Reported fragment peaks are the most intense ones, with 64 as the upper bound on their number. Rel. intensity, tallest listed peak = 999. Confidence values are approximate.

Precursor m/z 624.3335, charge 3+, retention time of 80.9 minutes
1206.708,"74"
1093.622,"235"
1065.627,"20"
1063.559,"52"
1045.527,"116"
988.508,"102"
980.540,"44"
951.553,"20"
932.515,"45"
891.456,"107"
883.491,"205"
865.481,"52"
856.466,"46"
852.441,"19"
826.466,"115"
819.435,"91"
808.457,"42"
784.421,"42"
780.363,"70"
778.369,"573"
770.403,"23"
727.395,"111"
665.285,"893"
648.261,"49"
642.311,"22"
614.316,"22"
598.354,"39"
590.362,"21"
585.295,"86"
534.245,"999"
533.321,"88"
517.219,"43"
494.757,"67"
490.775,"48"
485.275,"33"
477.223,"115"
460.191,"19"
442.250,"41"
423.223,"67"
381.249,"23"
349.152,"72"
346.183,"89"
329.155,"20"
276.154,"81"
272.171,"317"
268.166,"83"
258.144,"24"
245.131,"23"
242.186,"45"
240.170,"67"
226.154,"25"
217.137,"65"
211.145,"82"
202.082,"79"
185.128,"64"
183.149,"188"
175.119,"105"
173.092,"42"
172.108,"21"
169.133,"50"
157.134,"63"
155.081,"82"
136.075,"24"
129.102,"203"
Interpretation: LKAN(+0.98)GLEVGPILMGMGNR [probable, 95%]
Monoisotopic mass: 1869.9805 Da; Intensity explained: 73%; Backbone bonds with an ion: 13 of 17; From protein: Malate dehydrogenase (Oxaloacetate-decarboxylating) (NADP(+))., Phosphate acetyltransferase (Pden_2224, A1B472); Residues: 714-731; Taxon: Paracoccus denitrificans; Measured neutral mass: 1869.979 Da
Annotated peaks:
1206.708,"74" (b12)
1093.622,"235" (b11)
1065.627,"20" (a11)
1063.559,"52" (?)
1045.527,"116" (y10)
988.508,"102" (y9)
980.540,"44" (b10)
951.553,"20" (?)
932.515,"45" (?)
891.456,"107" (y8)
883.491,"205" (b9)
865.481,"52" (b9-18)
856.466,"46" (?)
852.441,"19" (?)
826.466,"115" (b8)
819.435,"91" (?)
808.457,"42" (b8-18)
784.421,"42" (?)
780.363,"70" (?)
778.369,"573" (y7)
770.403,"23" (?)
727.395,"111" (b7)
665.285,"893" (y6)
648.261,"49" (y6-17)
642.311,"22" (?)
614.316,"22" (?)
598.354,"39" (b6)
590.362,"21" (?)
585.295,"86" (?)
534.245,"999" (y5)
533.321,"88" (?)
517.219,"43" (y5-17)
494.757,"67" (y9^2)
490.775,"48" (b10^2)
485.275,"33" (b5)
477.223,"115" (y4)
460.191,"19" (?)
442.250,"41" (b9^2)
423.223,"67" (?)
381.249,"23" (internal-GPIL)
349.152,"72" (?)
346.183,"89" (y3)
329.155,"20" (y3-17)
276.154,"81" (?)
272.171,"317" (?)
268.166,"83" (internal-GPI)
258.144,"24" (?)
245.131,"23" (internal-LM)
242.186,"45" (b2)
240.170,"67" (?)
226.154,"25" (?)
217.137,"65" (internal-LM-28)
211.145,"82" (internal-PI)
202.082,"79" (?)
185.128,"64" (?)
183.149,"188" (internal-PI-28)
175.119,"105" (y1)
173.092,"42" (?)
172.108,"21" (?)
169.133,"50" (?)
157.134,"63" (?)
155.081,"82" (internal-GP)
136.075,"24" (?)
129.102,"203" (?)

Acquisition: The sample is from Paracoccus denitrificans SD1. Sample conditions: material: cells. Protein cleavage by trypsin. The measurements used Orbitrap Exploris 480 as the mass spectrometer and HCD for fragmentation.